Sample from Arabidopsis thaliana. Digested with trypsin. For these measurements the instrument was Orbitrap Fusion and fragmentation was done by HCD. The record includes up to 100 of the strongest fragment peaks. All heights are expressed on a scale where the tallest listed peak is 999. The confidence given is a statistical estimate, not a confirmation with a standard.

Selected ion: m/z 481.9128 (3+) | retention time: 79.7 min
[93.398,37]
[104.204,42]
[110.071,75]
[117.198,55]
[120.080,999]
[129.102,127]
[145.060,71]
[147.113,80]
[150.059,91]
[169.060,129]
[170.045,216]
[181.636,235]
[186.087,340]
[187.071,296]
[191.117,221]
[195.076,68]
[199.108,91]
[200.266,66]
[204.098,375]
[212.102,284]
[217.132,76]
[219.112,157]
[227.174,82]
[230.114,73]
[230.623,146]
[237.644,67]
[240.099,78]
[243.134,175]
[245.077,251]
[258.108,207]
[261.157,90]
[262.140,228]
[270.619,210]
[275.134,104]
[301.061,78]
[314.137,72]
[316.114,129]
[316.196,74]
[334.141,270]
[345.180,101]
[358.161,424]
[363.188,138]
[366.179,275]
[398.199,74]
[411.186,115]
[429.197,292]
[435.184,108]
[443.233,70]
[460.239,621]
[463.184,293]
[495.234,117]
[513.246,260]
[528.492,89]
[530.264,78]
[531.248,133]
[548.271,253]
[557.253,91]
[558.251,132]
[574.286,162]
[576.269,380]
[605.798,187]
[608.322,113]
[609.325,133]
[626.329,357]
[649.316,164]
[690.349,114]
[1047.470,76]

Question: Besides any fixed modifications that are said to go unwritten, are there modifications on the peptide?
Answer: None.

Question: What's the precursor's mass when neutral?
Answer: That works out to 1442.717 Da: (m/z − 1.00728) × 3.

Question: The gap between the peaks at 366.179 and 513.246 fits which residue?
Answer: The spacing comes out at 147.067. That corresponds to phenylalanine (F), residue mass 147.068.

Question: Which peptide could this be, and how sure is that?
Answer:
* EVHFLPFNPTDK - very high

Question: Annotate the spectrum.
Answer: {"147.113": "y1", "262.140": "y2", "363.188": "y3", "460.239": "y4", "230.623": "y4^2", "574.286": "y5", "366.179": "b3", "513.246": "b4", "626.329": "b5", "649.316": "b11^2", "129.102": "y1-18", "345.180": "y3-18", "557.253": "y5-17", "495.234": "b4-18", "314.137": "int(PTD)", "110.071": "imm. H", "120.080": "imm. F"}

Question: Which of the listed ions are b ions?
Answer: b3, b4, b5 and b11.